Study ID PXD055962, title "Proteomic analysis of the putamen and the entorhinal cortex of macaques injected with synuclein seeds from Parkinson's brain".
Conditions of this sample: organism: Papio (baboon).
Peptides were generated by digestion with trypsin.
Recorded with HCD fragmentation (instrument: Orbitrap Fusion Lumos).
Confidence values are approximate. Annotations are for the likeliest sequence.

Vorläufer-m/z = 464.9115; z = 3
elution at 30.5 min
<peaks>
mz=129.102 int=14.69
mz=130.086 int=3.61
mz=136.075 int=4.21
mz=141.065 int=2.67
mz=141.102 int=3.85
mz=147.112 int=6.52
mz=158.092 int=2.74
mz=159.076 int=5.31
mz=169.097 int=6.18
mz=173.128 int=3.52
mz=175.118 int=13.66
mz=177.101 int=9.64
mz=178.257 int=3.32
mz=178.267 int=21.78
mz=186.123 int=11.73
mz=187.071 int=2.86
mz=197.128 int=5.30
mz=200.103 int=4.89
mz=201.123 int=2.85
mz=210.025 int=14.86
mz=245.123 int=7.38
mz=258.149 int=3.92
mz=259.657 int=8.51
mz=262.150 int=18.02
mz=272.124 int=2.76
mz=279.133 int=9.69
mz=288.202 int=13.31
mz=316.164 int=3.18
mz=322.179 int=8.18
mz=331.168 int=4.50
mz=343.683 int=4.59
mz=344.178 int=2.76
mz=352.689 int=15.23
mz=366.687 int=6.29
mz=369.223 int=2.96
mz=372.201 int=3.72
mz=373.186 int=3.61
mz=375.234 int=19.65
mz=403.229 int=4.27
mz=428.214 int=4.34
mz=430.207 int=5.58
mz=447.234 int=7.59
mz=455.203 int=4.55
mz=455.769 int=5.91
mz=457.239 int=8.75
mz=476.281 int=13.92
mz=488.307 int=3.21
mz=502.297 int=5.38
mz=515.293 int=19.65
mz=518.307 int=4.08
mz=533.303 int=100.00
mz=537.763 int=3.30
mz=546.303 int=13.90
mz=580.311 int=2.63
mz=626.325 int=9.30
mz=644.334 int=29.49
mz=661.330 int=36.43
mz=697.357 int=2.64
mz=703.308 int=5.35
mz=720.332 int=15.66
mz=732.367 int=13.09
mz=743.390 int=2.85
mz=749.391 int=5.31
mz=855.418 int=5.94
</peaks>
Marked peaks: 175.12 -> y1; 262.15 -> y2; 375.23 -> y3; 476.28 -> y4; 533.30 -> y5; 447.23 -> b4; 546.30 -> b5; 661.33 -> b6; 331.17 -> b6^2+; 732.37 -> b7; 366.69 -> b7^2+; 158.09 -> y1-NH3; 245.12 -> y2-NH3; 515.29 -> y5-H2O; 258.15 -> y5-H2O^2+; 644.33 -> y6-NH3; 322.18 -> y6-H2O^2+; 372.20 -> b3-H2O; 373.19 -> b3-NH3; 430.21 -> b4-NH3; 518.31 -> a5; 141.07 -> int. GT-H2O; 159.08 -> int. GT; 173.13 -> int. LS-CO; 186.12 -> int. KG; 187.07 -> int. DA; 200.10 -> int. AQ; 201.12 -> int. LS; 272.12 -> int. GVD
First choice: [+57.0215]-GFKGVDAQGTLSR
ID confidence: weak, 45%
Close rivals: GFK[+57.0215]GVDAQGTLSR (very weak, 30%)
Precursor neutral mass: 1391.713 Da